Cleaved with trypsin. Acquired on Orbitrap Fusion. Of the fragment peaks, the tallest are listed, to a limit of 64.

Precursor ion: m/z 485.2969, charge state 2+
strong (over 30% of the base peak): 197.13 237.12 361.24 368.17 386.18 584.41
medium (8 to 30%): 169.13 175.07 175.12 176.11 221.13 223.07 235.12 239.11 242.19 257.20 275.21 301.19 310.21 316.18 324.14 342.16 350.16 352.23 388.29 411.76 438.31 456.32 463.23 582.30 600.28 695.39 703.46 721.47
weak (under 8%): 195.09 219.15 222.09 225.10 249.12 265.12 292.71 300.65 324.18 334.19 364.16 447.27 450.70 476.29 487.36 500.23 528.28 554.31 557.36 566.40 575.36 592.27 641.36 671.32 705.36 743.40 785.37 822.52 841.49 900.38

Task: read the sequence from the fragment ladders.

The precursor is at m/z 485.2969, its charge is 2+, and its neutral mass is 968.579 Da.

In the y series, reading runs from the C-terminus and begins at water plus a proton (19.018):
y2 275.21: +256.19 = maybe K + K
y3 388.29: +113.08 = L/I
y4 487.36: +99.07 = V
y5 584.41: +97.05 = P
y6 721.47: +137.06 = H
y7 822.52: +101.05 = T
Between the last y ion and the whole peptide (MH+): 147.07 = F

b fragments, read from the N-terminus, starting with one proton (1.007):
b2 249.12: +248.11 = a gap, perhaps F + T
b3 386.18: +137.06 = H
b5 582.30: +196.12 = a gap, perhaps P + V
b6 695.39: +113.09 = L/I
MH+ - H2O - last b ion: 256.19 = maybe K + K

Together the steps give FTHPVL<256.19>, with each open stretch written as its mass. Read L as L or I.

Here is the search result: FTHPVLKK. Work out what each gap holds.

The gap of 256.19 is KK, calculated 256.190.
The whole peptide comes to 968.581 Da, against 968.579 measured.

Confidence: 99%
Ion assignments: 275.21 y2 | 388.29 y3 | 487.36 y4 | 584.41 y5 | 292.71 y5++ | 721.47 y6 | 361.24 y6++ | 822.52 y7 | 411.76 y7++ | 249.12 b2 | 386.18 b3 | 582.30 b5 | 695.39 b6 | 257.20 y2-H2O | 368.17 b3-H2O | 221.13 a2 | 554.31 a5 | 476.29 parent-H2O++ | 310.21 int. PVL | 334.19 int. HPV | 438.31 int. PVLK | 447.27 int. HPVL